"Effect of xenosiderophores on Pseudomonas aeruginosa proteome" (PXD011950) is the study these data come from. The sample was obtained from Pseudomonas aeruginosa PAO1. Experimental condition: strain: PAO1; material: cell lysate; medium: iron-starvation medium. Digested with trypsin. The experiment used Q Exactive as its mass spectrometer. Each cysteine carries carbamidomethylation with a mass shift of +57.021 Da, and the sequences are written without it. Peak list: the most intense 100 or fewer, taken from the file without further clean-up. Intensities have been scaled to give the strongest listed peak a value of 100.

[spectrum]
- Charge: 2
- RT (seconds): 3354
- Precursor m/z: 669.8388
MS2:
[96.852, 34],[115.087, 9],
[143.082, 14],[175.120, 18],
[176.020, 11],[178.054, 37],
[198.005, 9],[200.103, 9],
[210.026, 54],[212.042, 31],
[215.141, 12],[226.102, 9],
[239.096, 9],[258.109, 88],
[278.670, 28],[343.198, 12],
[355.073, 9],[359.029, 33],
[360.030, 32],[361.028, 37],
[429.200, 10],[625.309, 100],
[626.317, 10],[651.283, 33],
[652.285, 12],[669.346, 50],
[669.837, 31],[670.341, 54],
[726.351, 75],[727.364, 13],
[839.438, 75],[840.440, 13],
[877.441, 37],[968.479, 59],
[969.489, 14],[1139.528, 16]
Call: AADLELTPEHSR (confident)
PTMs: none
Matched intensity: 48%
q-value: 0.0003
Precursor neutral mass: 1337.663 Da
Residues the ladder does not order: P8-S11
Assigned peaks:
- 115.087: a2
- 143.082: b2
- 175.120: y1
- 215.141: internal-LT
- 258.109: b3
- 429.200: internal-ADLE
- 625.309: y5
- 626.317: y5 isotope
- 669.837: precursor++
- 726.351: y6
- 839.438: y7
- 840.440: y7 isotope
- 968.479: y8
- 969.489: y8 isotope